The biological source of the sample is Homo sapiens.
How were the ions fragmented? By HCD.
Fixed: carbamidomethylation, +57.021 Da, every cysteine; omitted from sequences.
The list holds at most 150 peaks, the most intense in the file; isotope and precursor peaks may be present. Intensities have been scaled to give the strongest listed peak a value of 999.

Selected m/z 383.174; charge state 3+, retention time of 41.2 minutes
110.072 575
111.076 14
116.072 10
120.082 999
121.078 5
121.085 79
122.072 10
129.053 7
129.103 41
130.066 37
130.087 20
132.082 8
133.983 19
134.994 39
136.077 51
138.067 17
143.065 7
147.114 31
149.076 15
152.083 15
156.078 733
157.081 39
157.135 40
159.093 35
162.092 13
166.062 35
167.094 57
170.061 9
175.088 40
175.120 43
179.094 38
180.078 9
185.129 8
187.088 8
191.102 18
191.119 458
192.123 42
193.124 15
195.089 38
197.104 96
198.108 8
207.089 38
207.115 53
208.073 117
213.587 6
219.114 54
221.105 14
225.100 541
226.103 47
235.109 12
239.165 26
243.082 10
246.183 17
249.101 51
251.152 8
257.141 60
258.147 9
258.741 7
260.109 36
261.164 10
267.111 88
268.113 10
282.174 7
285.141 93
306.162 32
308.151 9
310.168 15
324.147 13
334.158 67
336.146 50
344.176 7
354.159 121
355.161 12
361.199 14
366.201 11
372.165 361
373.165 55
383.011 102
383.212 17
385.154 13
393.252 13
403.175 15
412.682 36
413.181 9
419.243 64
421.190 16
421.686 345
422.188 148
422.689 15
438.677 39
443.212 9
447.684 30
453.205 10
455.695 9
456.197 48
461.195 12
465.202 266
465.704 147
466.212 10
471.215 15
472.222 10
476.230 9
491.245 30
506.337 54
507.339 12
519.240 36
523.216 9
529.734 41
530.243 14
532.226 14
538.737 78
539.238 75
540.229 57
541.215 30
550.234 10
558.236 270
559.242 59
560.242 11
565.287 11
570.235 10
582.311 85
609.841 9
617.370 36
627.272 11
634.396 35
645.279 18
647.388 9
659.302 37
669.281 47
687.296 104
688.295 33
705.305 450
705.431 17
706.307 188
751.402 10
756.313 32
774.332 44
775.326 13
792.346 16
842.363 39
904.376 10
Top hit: AFSHFWSEH (99%)
Formula: C55H66N14O14 | Theoretical neutral mass: 1146.4883 Da | Bond coverage: 7 of 8 | From protein: Probable guanine nucleotide exchange factor MCF2L2 (MCF2L2, Q86YR7) | Species: Homo sapiens | Measured neutral mass: 1146.500 Da | Stretches of unproven order: W6-S7
Fragment matches: [(120.082, "imm(F)"), (156.078, "y1"), (110.072, "imm(H)"), (225.100, "internal-SH"), (191.119, "a2"), (705.305, "y5"), (421.686, "y6 2+"), (558.236, "y4"), (465.202, "y7 2+"), (706.307, "y5 M+1"), (422.188, "y6 2+ M+1"), (465.704, "y7 2+ M+1"), (687.296, "y5-H2O"), (197.104, "internal-SH-CO"), (267.111, "y2-H2O"), (121.085, "imm(F) M+1"), (538.737, "y8 2+"), (539.238, "y8 2+ M+1"), (334.158, "internal-FW"), (559.242, "y4 M+1"), (540.229, "y4-H2O"), (219.114, "b2"), (207.115, "internal-FS-CO"), (456.197, "y7-H2O 2+"), (226.103, "internal-SH M+1"), (192.123, "a2 M+1"), (529.734, "y8-H2O 2+"), (842.363, "y6"), (157.081, "y1 M+1"), (207.089, "internal-SH-H2O"), (412.682, "y6-H2O 2+"), (519.240, "internal-FSHF"), (159.093, "imm(W)"), (688.295, "y5-H2O M+1"), (306.162, "internal-FW-CO"), (138.067, "y1-H2O"), (421.190, "internal-FWS"), (471.215, "internal-HFW"), (422.689, "y6 2+ M+2"), (111.076, "imm(H) M+1"), (235.109, "internal-FS"), (560.242, "y4 M+2"), (550.234, "internal-FWSE"), (268.113, "y2-H2O M+1"), (413.181, "y6-H2O 2+ M+1"), (198.108, "internal-SH-CO M+1"), (143.065, "y2 2+")]